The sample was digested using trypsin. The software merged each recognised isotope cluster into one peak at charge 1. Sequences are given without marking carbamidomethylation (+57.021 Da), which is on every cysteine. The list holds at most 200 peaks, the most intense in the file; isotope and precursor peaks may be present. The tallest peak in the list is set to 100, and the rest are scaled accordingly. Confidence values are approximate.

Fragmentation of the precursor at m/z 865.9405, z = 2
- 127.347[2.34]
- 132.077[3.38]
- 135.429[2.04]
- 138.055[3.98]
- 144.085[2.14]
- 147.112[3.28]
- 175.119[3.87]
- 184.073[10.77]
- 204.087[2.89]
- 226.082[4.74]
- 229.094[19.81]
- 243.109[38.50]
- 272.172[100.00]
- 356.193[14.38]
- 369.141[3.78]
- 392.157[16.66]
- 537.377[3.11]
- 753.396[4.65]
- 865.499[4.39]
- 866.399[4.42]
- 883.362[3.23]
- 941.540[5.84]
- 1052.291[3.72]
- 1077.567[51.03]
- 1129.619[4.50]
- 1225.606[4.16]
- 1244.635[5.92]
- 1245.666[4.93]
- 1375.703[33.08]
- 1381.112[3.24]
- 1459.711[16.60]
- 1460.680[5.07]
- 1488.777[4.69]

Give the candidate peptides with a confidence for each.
{"NQIMDSTVVLDKDPR": "99%"}

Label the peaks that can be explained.
175.119 -> y1, 226.082 -> b2-17, 243.109 -> b2, 272.172 -> y2, 356.193 -> b3, 941.540 -> y8, 1129.619 -> y10, 1244.635 -> y11, 1375.703 -> y12, 1459.711 -> b13, 1488.777 -> y13

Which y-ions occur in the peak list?
y1, y2, y8, y10, y11, y12 and y13.

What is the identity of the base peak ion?
The signal at m/z 272.172 is annotated y2: the last 2 residues (PR), charge 1+.

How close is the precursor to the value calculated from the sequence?
The deviation from the calculated m/z of 865.9407 is -0.3 ppm.

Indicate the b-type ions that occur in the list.
b2, b3 and b13.